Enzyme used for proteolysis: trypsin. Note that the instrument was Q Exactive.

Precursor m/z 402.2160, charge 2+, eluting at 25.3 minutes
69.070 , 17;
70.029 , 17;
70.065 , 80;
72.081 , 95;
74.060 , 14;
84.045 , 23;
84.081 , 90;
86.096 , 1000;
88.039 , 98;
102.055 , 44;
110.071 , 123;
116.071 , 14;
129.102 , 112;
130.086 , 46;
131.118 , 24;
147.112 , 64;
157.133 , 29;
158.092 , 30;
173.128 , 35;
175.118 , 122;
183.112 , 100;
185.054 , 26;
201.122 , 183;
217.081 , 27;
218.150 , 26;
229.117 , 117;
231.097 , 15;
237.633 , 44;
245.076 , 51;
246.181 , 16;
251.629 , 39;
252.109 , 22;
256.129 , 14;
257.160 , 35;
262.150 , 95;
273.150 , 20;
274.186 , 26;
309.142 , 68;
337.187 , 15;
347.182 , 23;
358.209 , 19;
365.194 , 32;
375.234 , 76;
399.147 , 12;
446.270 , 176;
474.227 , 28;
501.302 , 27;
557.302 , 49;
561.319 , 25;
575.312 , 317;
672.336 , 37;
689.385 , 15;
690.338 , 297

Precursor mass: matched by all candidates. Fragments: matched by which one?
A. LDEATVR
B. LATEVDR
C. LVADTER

Pick A, LDEATVR. Count of matched b and y ions: 7 for A, 2 for B and 2 for C.

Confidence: 99%
Peaks accounted for:
| m/z | ion |
|---|---|
| 72.081 | imm V |
| 74.060 | imm T |
| 84.045 | imm E-18 |
| 86.096 | imm L/I |
| 88.039 | imm D |
| 102.055 | imm E |
| 158.092 | y1-17 |
| 175.118 | y1 |
| 201.122 | a2 |
| 217.081 | internal-DE-28 |
| 229.117 | b2 |
| 245.076 | internal-DE |
| 257.160 | y2-17 |
| 274.186 | y2 |
| 358.209 | y3-17 |
| 375.234 | y3 |
| 446.270 | y4 |
| 557.302 | y5-18 |
| 575.312 | y5 |
| 690.338 | y6 |